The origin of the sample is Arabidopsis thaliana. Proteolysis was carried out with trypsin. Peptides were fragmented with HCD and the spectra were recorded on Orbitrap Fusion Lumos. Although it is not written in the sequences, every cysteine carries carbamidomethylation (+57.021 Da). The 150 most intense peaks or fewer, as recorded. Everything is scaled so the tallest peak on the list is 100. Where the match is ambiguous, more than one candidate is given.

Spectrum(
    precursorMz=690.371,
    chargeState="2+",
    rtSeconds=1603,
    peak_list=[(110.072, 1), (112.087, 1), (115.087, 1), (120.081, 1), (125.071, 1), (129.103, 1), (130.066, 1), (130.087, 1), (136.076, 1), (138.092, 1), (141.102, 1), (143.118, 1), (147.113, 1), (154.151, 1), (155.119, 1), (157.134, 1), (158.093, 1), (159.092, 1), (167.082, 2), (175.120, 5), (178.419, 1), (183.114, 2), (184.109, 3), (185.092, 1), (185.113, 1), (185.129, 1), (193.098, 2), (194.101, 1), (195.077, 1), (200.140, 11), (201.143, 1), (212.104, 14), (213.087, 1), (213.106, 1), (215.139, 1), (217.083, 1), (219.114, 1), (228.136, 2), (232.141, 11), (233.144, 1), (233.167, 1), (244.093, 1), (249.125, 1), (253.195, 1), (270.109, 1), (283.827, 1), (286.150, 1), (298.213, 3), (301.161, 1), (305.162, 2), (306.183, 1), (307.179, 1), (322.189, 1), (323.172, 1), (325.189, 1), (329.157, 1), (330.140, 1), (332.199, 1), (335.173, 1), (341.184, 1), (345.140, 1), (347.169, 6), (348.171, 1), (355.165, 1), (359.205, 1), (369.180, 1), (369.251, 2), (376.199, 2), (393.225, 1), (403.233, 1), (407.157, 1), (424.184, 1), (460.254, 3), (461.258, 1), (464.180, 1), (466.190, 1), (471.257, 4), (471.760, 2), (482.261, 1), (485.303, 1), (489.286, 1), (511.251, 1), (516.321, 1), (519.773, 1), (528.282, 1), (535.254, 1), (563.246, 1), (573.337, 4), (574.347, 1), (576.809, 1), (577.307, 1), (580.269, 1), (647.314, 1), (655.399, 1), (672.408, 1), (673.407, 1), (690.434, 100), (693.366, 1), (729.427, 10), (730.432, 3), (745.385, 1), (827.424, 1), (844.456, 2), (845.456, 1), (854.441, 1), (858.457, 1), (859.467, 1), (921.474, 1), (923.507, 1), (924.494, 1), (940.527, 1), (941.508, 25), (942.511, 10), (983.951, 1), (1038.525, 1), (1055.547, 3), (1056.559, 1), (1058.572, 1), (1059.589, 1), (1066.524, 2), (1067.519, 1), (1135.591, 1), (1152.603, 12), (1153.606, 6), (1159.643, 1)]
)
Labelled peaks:
y9: 941.51
internal PN: 212.10
y11: 1152.60
a2: 200.14
y2: 232.14
y9 M+1: 942.51
y7: 729.43
y11 M+1: 1153.61
y3: 347.17
y1: 175.12
y5: 573.34
y9^2: 471.26
internal PN-28: 184.11
y7 M+1: 730.43
y4: 460.25
y10: 1055.55
y8: 844.46
b2: 228.14
y9^2 M+1: 471.76
y11^2: 576.81
y6: 672.41
y10 M+1: 1056.56
internal PDGV: 369.18
y11^2 M+1: 577.31
internal PN M+1: 213.11
b3: 325.19
y1-17: 158.09
y10-17: 1038.53
y8 M+1: 845.46
y9-18: 923.51
internal PDG: 270.11
y10^2: 528.28
internal PD: 213.09
internal PDGVL: 482.26
a2 M+1: 201.14
y2 M+1: 233.14
internal PNPD: 424.18
b3-18: 307.18
y3-18: 329.16
y3 M+1: 348.17
y8-17: 827.42
y4 M+1: 461.26
y3-17: 330.14
internal PD-28: 185.09
internal PN-28 M+1: 185.11
imm. R-17: 112.09
Likeliest peptide: NLPNPDGVLIN(deam)GR
Confidence: confident
Modified residues: deamidation on N11
Elemental formula: C59H98N18O20
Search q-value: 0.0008
Measured neutral mass: 1378.727 Da